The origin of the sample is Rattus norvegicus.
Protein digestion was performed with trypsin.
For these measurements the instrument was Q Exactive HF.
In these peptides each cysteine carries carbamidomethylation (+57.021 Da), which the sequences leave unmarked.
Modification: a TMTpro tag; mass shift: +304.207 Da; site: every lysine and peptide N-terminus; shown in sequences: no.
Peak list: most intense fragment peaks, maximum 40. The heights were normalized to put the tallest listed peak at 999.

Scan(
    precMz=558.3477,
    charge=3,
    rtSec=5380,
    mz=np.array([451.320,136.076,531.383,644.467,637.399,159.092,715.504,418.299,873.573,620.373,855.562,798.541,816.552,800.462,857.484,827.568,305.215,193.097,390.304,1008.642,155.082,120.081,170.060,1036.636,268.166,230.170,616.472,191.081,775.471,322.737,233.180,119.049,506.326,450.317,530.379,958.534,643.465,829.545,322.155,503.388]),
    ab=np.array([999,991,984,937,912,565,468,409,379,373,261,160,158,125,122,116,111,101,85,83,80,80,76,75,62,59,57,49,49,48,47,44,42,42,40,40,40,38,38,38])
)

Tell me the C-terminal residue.
K (lysine).

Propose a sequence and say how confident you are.
1. LLLATGYWK, 99%

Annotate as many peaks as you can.
136.076 is immonium Y, 159.092 is immonium W, 305.215 is tag ion, 390.304 is a1, 418.299 is b1, 451.320 is y1, 503.388 is a2, 531.383 is b2, 616.472 is a3, 620.373 is y2-NH3, 637.399 is y2, 644.467 is b3, 715.504 is b4, 798.541 is b5-H2O, 800.462 is y3, 816.552 is b5, 855.562 is b6-H2O, 857.484 is y4, 873.573 is b6, 958.534 is y5, 1008.642 is a7, 1036.636 is b7

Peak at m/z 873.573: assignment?
The signal at m/z 873.573 corresponds to b6, namely the first 6 residues (LLLATG), charge 1+.

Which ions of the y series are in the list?
y1, y2, y3, y4 and y5.